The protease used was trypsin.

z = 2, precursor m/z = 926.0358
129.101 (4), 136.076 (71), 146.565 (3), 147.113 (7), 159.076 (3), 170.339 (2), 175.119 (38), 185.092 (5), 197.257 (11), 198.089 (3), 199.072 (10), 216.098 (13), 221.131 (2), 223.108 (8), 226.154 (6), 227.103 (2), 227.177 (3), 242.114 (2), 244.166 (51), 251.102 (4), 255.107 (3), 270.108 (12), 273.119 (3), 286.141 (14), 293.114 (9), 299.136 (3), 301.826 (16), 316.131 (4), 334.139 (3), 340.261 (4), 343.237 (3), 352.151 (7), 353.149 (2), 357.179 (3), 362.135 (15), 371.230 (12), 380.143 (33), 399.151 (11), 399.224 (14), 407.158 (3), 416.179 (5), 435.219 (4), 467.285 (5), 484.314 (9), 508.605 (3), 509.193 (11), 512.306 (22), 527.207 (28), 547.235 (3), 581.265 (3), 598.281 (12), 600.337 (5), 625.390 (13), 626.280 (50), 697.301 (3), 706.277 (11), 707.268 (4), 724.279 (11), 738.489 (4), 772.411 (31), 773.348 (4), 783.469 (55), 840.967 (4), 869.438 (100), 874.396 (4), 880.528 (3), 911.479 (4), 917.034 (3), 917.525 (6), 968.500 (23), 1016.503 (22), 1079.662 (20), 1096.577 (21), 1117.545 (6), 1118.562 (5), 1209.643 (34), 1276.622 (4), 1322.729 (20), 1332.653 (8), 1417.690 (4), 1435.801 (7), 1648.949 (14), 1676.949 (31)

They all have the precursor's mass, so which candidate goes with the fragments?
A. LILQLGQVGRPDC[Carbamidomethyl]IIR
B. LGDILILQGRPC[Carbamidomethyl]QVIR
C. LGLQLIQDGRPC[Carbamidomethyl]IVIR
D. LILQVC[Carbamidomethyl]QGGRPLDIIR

(B)
Matches (b and y ions) = 4 for A, 9 for B, 3 for C and 4 for D.

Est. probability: 0.99
What each peak is: {"y1": 175.119, "b3": 286.141, "internal-ILI": 340.261, "a4": 371.230, "b4": 399.224, "a5": 484.314, "b5": 512.306, "b6": 625.390, "y6": 772.411, "y13²⁺": 783.469, "y7-NH3": 911.479, "p-H2O²⁺": 917.034, "p-NH3²⁺": 917.525, "y8-NH3": 968.500, "b10": 1079.662, "y9-NH3": 1096.577, "y10-NH3": 1209.643, "y11-NH3": 1322.729, "y12-NH3": 1435.801, "a15": 1648.949, "b15": 1676.949}